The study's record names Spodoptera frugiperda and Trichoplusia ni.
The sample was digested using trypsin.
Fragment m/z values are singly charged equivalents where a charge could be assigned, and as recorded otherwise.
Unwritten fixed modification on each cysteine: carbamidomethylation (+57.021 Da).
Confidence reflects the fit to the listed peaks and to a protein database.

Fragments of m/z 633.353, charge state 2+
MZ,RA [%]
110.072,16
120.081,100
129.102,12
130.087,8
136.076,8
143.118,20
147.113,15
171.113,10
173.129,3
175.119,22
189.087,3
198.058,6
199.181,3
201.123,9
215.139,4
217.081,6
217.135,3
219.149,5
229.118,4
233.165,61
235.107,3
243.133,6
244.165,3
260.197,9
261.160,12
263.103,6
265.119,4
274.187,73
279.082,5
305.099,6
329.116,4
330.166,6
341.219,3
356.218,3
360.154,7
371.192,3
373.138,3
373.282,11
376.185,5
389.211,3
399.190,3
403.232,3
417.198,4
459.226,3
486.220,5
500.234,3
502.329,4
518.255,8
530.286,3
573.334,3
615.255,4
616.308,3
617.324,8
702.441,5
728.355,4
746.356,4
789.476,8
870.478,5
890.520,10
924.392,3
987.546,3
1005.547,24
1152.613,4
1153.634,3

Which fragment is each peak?
y1 +K	147.113
y2 +L	260.197
y3 +L	373.282
y4 +E	502.329
y6 +SL	702.441
y7 +S	789.476
y8 +T	890.520
y9 +D	1005.547
y10 +F	1152.613
b2 +LF	261.160
b3 +D	376.185
y1-H2O	129.102
y1-NH3	130.087
y9-H2O	987.546
b4-H2O	459.226
a2	233.165
int. SL-CO	173.129
int. TS	189.087
int. SL	201.123
int. LE-CO	215.139
int. DT	217.081
int. FD-CO	235.107
int. LE	243.133
int. FD	263.103
int. SLE	330.166
int. LEL	356.218
int. SSLE	417.198
immonium F	120.081

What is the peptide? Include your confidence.
LFDTSSLELLK
Estimated confidence: confident, 99%

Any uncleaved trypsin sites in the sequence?
No missed sites.

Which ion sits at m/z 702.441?
m/z 702.441 is y6: the last 6 residues (SLELLK), charge 1+.

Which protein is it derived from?
Eukaryotic translation initiation factor 3 subunit I (LOC118262336, A0A9R0CU55, Spodoptera frugiperda), residues 215 to 225 (other genes whose proteins hold it: 1).